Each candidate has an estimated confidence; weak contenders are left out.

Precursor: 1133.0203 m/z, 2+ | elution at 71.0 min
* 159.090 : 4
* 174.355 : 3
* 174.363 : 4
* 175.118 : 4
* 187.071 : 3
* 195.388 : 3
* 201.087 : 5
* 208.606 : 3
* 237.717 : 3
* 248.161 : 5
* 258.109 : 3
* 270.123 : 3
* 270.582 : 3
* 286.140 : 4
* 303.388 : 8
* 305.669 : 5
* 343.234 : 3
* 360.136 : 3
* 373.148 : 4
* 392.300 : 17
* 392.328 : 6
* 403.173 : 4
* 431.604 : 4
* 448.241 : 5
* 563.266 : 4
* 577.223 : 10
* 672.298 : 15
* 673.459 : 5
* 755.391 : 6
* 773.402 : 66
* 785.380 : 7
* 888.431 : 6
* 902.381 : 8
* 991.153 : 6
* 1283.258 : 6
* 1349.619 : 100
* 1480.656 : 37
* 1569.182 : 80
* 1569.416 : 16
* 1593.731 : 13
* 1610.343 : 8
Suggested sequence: AEVGEWIMPSNYDPIDAETK 0.90
PTMs: none; Matched intensity: 58%; Backbone bonds with an ion: 9 of 19; Organism: Schistosoma mansoni; Precursor neutral mass: 2264.026 Da; Order not fixed by the main ion series: A1-E2, V3-W6, P9-Y12, P14-I15, A17-E18, T19-K20
Peaks accounted for:
Imm-W: 159.090
internal GE: 187.071
b2: 201.087
y2: 248.161
internal EVG: 286.140
internal GEW: 373.148
y4: 448.241
y5: 563.266
internal PSNYD: 577.223
b6: 672.298
y7-18: 755.391
y7: 773.402
b7: 785.380
y8: 888.431
y12: 1349.619
y13: 1480.656
y14: 1593.731

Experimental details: The biological material was derived from Schistosoma mansoni. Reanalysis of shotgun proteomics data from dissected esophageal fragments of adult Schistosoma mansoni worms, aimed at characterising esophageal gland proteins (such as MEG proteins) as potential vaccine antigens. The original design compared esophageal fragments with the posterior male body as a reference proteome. Experimental condition: material: esophageal fragment of adult worm; time: adult, 45 days after mouse infection. Cleaved with trypsin. Measurements were performed with Q Exactive HF as the instrument.